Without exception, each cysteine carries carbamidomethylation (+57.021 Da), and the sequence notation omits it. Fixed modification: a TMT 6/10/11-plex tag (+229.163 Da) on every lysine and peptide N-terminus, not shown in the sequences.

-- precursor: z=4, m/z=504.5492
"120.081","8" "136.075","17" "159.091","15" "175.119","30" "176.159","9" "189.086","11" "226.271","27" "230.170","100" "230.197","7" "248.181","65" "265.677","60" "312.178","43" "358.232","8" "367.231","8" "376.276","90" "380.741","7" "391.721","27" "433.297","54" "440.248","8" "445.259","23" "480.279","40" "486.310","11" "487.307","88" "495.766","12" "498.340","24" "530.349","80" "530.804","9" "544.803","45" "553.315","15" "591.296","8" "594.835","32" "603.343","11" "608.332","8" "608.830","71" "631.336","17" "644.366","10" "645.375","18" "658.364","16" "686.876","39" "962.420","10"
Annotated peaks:
| m/z | ion |
|---|---|
| 376.276 | y1+ |
| 433.297 | y2+ |
| 530.349 | y3+ |
| 265.677 | y3++ |
| 480.279 | b4++ |
| 544.803 | b5++ |
| 608.830 | b6++ |
| 658.364 | b7++ |
| 686.876 | b8++ |
| 367.231 | int. VGLP |
| 230.170 | whole tag |
Sequences that fit:
1) EKQDEQVGLPGK | confident, 99%
Chemical formula: C80[13C]12H154N19[15N]3O27 | Monoisotopic mass: 2014.1667 Da | Error: +0.5 ppm | Matched intensity: 51% | Source protein: DNA topoisomerase 2-alpha (TOP2A, P11388) | Location: 1185-1196 | Measured neutral mass: 2014.168 Da | Residues whose order the peaks leave open: E1-D4

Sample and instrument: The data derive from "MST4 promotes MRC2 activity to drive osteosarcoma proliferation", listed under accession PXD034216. Derived from Homo sapiens. The peptides come from proteins digested with trypsin. Precursors were fragmented using HCD; instrument: Orbitrap Fusion.